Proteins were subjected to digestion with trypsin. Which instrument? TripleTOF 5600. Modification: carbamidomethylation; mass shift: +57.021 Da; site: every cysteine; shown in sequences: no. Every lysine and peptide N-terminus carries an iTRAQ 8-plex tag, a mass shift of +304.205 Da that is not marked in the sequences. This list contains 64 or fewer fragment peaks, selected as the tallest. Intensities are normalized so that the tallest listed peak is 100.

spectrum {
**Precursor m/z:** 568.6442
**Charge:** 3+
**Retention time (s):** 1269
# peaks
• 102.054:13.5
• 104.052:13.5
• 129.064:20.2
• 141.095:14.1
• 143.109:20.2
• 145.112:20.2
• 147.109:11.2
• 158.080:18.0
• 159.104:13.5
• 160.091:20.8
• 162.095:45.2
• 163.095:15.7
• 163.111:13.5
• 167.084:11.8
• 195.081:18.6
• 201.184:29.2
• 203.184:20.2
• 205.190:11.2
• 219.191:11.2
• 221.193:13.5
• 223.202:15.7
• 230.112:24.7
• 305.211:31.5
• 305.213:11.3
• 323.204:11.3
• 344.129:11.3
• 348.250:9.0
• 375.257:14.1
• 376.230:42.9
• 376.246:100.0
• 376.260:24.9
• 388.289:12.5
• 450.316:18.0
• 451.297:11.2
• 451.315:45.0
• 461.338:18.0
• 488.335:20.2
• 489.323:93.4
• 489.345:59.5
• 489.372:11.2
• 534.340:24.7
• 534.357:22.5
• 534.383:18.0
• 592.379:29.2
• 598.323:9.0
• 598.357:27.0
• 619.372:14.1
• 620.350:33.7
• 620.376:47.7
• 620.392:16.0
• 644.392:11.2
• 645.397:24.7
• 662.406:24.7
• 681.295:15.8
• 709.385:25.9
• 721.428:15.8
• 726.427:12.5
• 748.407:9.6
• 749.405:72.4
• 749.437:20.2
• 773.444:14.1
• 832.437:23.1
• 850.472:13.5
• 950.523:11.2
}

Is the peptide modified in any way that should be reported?
Yes, oxidation on M8.

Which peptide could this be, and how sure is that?
1) ALMETQQM(+15.99)K | high, 99%

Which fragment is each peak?
376.25  b1
749.41  b4
620.38  b3
451.32  y1
305.21  whole tag
592.38  a3
598.36  y2
709.39  y3-17
534.36  y2-64
461.34  a2
102.05  imm E
104.05  imm M
850.47  b5
348.25  a1

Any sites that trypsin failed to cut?
Missed cleavages: none.

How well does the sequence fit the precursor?
Error in ppm: -5.8 (calculated m/z 568.6475).

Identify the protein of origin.
Fibrinogen A-alpha chain (O97640), residues 80 to 88; it is shared, with other genes numbering 1.